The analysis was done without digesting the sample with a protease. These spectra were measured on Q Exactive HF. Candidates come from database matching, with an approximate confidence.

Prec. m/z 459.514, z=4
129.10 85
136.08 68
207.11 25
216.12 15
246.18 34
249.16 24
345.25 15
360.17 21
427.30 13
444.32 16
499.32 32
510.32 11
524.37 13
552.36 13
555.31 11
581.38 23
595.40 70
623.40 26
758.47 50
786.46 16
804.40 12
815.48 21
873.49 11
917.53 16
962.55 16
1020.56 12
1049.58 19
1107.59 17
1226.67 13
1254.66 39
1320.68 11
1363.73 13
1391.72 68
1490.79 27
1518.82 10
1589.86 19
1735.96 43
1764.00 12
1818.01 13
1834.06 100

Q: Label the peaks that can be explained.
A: 246.18 [y2] | 345.25 [y3] | 444.32 [y4] | 581.38 [y5] | 815.48 [y7] | 962.55 [y8] | 1049.58 [y9] | 1764.00 [y15] | 510.32 [b5] | 623.40 [b6] | 786.46 [b7] | 873.49 [b8] | 1020.56 [b9] | 1107.59 [b10] | 1254.66 [b11] | 1391.72 [b12] | 1490.79 [b13] | 1589.86 [b14] | 595.40 [a6] | 758.47 [a7] | 1226.67 [a11] | 1363.73 [a12] | 552.36 [internal PRKGI] | 136.08 [Imm-Y]

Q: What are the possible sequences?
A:
1) APRKGIYSFSFHVVKV (confidence 99%)